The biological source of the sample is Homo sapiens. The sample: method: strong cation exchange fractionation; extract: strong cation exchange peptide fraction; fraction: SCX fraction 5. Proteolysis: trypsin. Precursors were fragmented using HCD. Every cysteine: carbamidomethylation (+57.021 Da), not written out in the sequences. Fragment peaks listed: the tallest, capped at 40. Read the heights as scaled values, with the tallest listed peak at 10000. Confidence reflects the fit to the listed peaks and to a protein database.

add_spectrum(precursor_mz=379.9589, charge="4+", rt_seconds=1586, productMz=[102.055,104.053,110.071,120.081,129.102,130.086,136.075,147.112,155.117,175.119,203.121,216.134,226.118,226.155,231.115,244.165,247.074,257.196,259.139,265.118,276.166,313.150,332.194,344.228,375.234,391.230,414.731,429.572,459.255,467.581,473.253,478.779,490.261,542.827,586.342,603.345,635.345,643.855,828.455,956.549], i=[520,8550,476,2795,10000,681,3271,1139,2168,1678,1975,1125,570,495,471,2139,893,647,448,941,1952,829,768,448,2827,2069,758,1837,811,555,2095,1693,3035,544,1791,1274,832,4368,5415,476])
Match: VMN(deam)SKKPQLDVTR (0.99)
PTMs: deamidation on N3; Intensity explained: 65%; Bond coverage: 11 of 12; Protein: Ribosome biogenesis regulatory protein homolog (RRS1, Q15050); Protein positions: 274-286; Species: Homo sapiens
Labelled peaks:
- Imm-M, 104.053
- y1, 175.119
- a2, 203.121
- internal SK, 216.134
- internal PQ, 226.118
- internal KP, 226.155
- b2, 231.115
- internal MN(deam), 247.074
- internal KK, 257.196
- y2-NH3, 259.139
- y2, 276.166
- internal SKK, 344.228
- y3, 375.234
- y10+++, 391.230
- y7++, 414.731
- y11+++, 429.572
- internal N(deam)SKK, 459.255
- y12+++, 473.253
- y8++, 478.779
- y4, 490.261
- y9++, 542.827
- y10++, 586.342
- y5, 603.345
- y11-NH3++, 635.345
- y11++, 643.855
- y7, 828.455
- y8, 956.549